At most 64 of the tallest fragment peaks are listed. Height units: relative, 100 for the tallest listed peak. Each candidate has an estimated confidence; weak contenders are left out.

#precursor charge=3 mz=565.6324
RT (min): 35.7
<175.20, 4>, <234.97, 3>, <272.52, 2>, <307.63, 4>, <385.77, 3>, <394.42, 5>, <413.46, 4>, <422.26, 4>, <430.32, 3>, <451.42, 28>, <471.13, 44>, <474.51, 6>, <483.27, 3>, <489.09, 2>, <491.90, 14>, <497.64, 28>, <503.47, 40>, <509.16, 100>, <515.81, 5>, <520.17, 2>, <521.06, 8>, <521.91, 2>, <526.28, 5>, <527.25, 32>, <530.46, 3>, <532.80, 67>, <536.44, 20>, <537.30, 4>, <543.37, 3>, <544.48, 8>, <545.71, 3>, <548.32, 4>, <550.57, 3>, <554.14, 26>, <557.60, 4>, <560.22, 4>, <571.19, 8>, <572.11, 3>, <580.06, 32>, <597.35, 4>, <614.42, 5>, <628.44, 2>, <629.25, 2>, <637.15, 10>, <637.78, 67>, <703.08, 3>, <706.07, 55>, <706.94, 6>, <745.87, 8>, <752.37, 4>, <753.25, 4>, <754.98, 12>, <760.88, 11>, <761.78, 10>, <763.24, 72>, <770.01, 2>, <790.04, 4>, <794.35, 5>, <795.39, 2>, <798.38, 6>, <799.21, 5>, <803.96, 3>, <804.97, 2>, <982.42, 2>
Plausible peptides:
1) VANHDQEMGVAIVRR, almost certain
Precursor mass error: +4.2 ppm | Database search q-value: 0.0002 | Protein match: Chaperonin GroEL (groEL, A0A1E7YW66) | Species: Acidithiobacillus caldus | Order not shown by the fragments: V13-R14
Fragment annotation: y1 = 175.20; y7 2+ = 385.77; b4 = 422.26; y3 = 430.32; y8 2+ = 451.42; y12 3+ = 471.13; b9 2+ = 491.90; y13 3+ = 509.16; y9 2+ = 515.81; y4 = 543.37; y10-H2O 2+ or y10-NH3 2+ = 571.19; y10 2+ = 580.06; y5-NH3 = 597.35; y5 = 614.42; y11 2+ = 637.78; y12 2+ = 706.07; b14 2+ = 760.88; y13 2+ = 763.24; b7 = 794.35; b7 isotope = 795.39; y14 2+ = 798.38; b9 = 982.42

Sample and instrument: Sample species: Acidithiobacillus caldus. Sample conditions: strain: DSM 8584; genome: GCF_000175575.2; setting: axenic continuous culture, 38 °C; medium: Mackintosh basal salt medium with 5 mM potassium tetrathionate, pH 2.0. The digest was prepared with trypsin. MS/MS on LTQ Orbitrap Elite, fragmentation by CID. The fragment scans are low resolution (about ±0.5 m/z).